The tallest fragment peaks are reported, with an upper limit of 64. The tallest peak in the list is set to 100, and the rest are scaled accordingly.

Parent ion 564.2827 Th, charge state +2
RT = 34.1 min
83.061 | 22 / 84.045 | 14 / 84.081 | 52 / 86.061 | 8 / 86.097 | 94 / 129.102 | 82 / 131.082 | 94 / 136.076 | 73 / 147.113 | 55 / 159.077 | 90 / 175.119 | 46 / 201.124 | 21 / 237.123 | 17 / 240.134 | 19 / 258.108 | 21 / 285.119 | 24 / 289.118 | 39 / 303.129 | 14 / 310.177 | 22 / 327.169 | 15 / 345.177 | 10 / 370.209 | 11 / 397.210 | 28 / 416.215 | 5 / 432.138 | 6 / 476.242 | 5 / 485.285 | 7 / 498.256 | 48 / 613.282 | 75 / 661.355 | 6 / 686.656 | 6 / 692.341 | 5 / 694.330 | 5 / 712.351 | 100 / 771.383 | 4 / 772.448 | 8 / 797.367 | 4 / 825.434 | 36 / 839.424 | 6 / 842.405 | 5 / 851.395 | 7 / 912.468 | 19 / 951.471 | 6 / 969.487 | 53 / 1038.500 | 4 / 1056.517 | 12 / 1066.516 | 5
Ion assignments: 84.081 is immonium K-NH3, 86.097 is immonium L/I, 129.102 is y1-H2O, 131.082 is a2, 136.076 is immonium Y, 147.113 is y1, 159.077 is b2, 201.124 is int. SL, 285.119 is b4-H2O, 303.129 is b4, 310.177 is y2, 345.177 is int. SGSL, 397.210 is y3, 416.215 is b5, 476.242 is y9-H2O^2, 498.256 is y4, 613.282 is y5, 712.351 is y6, 825.434 is y7, 912.468 is y8, 951.471 is y9-H2O, 969.487 is y9, 1038.500 is y10-H2O, 1056.517 is y10
ID: ASGSLVDTSYK, almost certain
Modified residues: none
Molecular formula: C48H78N12O19
Precursor error: +0.2 ppm
Intensity explained: 78%
Bond coverage: 10 of 10
Protein: Nucleoporin NDC1 (Ndc1, Q8VCB1)
Protein positions: 617-627
Protein's organism: Mus musculus
Observed mass: 1126.551 Da
Residues the ladder does not order: none

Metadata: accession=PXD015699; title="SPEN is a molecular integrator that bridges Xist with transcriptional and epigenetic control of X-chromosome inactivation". The sample was taken from Mus musculus. Nuclear extracts from 50 million cells, sonication and Benzonase digestion, overnight GFP-trap magnetic agarose immunoprecipitation, five washes. Sample details: material: nuclear extract; extract: GFP-trap immunoprecipitate. Cleaved with trypsin. Instrument: Q Exactive HF-X, HCD.